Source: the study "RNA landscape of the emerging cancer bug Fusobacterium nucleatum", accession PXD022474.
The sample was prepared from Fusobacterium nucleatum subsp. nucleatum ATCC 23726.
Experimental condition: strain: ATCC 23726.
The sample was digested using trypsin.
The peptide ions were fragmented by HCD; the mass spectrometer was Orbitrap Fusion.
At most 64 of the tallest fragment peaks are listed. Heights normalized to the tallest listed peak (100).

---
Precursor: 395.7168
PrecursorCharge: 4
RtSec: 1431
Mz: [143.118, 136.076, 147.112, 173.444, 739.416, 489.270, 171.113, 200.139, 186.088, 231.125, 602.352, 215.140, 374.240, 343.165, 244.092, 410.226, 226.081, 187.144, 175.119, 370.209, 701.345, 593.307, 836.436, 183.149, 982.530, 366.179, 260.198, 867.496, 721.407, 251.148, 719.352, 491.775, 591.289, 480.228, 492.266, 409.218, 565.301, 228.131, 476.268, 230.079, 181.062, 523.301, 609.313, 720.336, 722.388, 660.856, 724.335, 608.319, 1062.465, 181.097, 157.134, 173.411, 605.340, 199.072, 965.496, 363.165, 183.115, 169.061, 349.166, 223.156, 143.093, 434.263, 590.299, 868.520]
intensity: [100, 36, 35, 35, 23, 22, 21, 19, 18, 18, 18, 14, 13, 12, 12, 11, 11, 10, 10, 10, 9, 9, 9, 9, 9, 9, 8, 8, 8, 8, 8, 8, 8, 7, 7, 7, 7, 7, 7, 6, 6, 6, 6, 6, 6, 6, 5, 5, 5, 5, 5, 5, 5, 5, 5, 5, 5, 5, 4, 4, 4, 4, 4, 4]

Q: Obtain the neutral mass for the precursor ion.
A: 1578.838 Da, the result of (m/z minus 1.00728) times 4.

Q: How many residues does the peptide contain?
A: Its length is 14 residues.

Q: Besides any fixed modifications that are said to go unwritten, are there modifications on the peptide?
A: No modifications to list.

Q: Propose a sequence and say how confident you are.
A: AGLENLDKHIDNIK
Est. probability: 99%

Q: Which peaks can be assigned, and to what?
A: 147.112 (y1), 739.416 (y6), 489.270 (y4), 602.352 (y5), 374.240 (y3), 343.165 (int NLD), 370.209 (y6 2+), 982.530 (y8), 366.179 (int HID), 260.198 (y2), 867.496 (y7), 721.407 (y6-H2O), 491.775 (y8 2+), 722.388 (y6-NH3), 660.856 (y11-H2O 2+), 605.340 (y10 2+), 965.496 (y8-NH3), 434.263 (y7 2+)

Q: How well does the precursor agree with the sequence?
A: Expected m/z 395.7164; deviation +1.0 ppm.

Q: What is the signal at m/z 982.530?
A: m/z 982.530: y8, the last 8 residues (DKHIDNIK), charge 1+.